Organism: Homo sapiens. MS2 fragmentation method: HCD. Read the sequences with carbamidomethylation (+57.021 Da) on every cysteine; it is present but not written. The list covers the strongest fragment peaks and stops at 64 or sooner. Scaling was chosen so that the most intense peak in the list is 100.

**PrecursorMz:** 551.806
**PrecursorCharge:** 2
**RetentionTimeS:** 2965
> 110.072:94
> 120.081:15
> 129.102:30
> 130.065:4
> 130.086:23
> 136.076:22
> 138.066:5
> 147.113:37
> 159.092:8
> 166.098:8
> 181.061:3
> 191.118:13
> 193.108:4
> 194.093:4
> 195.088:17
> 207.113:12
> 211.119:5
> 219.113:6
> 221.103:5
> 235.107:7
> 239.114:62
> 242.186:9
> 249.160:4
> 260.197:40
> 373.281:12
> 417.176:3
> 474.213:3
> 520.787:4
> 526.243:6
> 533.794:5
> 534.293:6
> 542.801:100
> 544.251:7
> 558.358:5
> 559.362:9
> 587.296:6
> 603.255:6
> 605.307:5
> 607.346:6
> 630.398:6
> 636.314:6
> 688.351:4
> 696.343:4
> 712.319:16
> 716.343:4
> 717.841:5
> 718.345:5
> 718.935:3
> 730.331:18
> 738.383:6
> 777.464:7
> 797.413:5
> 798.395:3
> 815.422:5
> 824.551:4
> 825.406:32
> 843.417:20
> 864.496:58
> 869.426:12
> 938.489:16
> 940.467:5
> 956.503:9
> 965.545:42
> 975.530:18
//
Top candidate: HTSFAWLLK
Match confidence: 99%
Monoisotopic mass: 1101.5971 Da | Cleavages seen: 8 of 8 | Source protein: Folliculin (FLCN, Q8NFG4) | Residues: 255-263 | Neutral mass: 1101.597 Da
Interpreted peaks: 542.801 [prec-H2O++]; 110.072 [immonium H]; 239.114 [b2]; 864.496 [y7]; 965.545 [y8]; 260.197 [y2]; 147.113 [y1]; 825.406 [b7-H2O]; 129.102 [y1-H2O]; 130.086 [y1-NH3]; 843.417 [b7]; 730.331 [b6]; 712.319 [b6-H2O]; 938.489 [b8-H2O]; 120.081 [immonium F]; 191.118 [FA-CO internal]; 207.113 [SF-CO internal]; 373.281 [y3]; 956.503 [b8]; 242.186 [y2-H2O]; 559.362 [y4]; 159.092 [immonium W]; 544.251 [b5]; 777.464 [y6]; 235.107 [SF internal]; 630.398 [y5]; 219.113 [FA internal]; 526.243 [b5-H2O]; 211.119 [a2]; 815.422 [a7]; 221.103 [b2-H2O]